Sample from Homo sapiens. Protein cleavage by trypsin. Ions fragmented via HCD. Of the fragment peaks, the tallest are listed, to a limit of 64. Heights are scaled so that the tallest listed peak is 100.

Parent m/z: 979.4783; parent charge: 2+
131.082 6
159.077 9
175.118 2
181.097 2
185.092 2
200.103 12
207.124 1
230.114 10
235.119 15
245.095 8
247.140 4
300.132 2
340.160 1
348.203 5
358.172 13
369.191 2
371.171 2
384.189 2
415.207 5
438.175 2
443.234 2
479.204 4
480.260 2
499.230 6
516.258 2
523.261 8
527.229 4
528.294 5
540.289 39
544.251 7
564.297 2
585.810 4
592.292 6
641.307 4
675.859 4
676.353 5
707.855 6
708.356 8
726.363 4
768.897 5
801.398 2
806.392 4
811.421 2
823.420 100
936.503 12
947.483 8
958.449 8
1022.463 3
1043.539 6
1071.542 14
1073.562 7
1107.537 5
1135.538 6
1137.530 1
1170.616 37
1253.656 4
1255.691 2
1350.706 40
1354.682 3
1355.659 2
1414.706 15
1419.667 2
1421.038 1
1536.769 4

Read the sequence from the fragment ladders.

The uncharged mass of the precursor at m/z 979.4783 (2+) is 1956.942 Da.

The y ions, taken from the C-terminus, build up from water plus a proton (19.018):
y1 175.118: +156.100 = R
y? 443.234: +268.116 = possibly H + M (order not shown)
y? 540.289: +97.055 = P
y? 726.363: +186.074 = W
y? 823.420: +97.057 = P
y? 936.503: +113.083 = L/I
y? 1073.562: +137.059 = H
y? 1170.616: +97.054 = P
y? 1414.706: +244.090 = possibly M(+15.99) + P (order not shown)
From the end of the y ladder to the whole peptide (MH+): 543.24 = a stretch that the mass alone does not identify

In the b series, reading runs from the N-terminus and begins at a proton (1.007):
b2 159.077: +158.070 = possibly A + S, or G + T (order not shown)
b3 230.114: +71.037 = A
b4 358.172: +128.058 = Q
b5 544.251: +186.079 = W
b6 641.307: +97.056 = P
b? 1022.463: +381.156 = a stretch that the mass alone does not identify
b? 1135.538: +113.075 = L/I

Joining the ladders at b 641.307 and y 1170.616: 147.03 = M(+15.99)

Together the steps give (158.070 Da)AQWPM[Oxidation]PHLPWP(268.116 Da)R, with each open stretch written as its mass. L = Leu or Ile.

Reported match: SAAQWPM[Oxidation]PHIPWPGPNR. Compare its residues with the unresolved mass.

SA accounts for the 158.070 gap (calc. 158.069).
GPN accounts for the 268.116 gap (calc. 268.117).
The whole peptide comes to 1956.942 Da, against 1956.942 measured.

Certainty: 99%
Fragment assignments: 131.082 a2 | 159.077 b2 | 175.118 y1 | 200.103 int AQ | 207.124 int PH-28 | 230.114 b3 | 235.119 int PH | 245.095 int PM[Oxidation] | 340.160 b4-18 | 348.203 int PHI | 358.172 b4 | 369.191 y3-17 | 443.234 y4 | 479.204 int PM[Oxidation]PH | 516.258 a5 | 523.261 y5-17 | 527.229 b5-17 | 540.289 y5 | 544.251 b5 | 585.810 y10^2 | 592.292 int PM[Oxidation]PHI | 641.307 b6 | 675.859 y12-64^2 | 707.855 y12^2 | 708.356 y12^2 iso1 | 726.363 y6 | 806.392 y7-17 | 823.420 y7 | 936.503 y8 | 947.483 parent-64^2 | 958.449 b9-64 | 1022.463 b9 | 1071.542 b10-64 | 1073.562 y9 | 1107.537 a10 | 1135.538 b10 | 1170.616 y10 | 1253.656 y11-64 | 1350.706 y12-64 | 1414.706 y12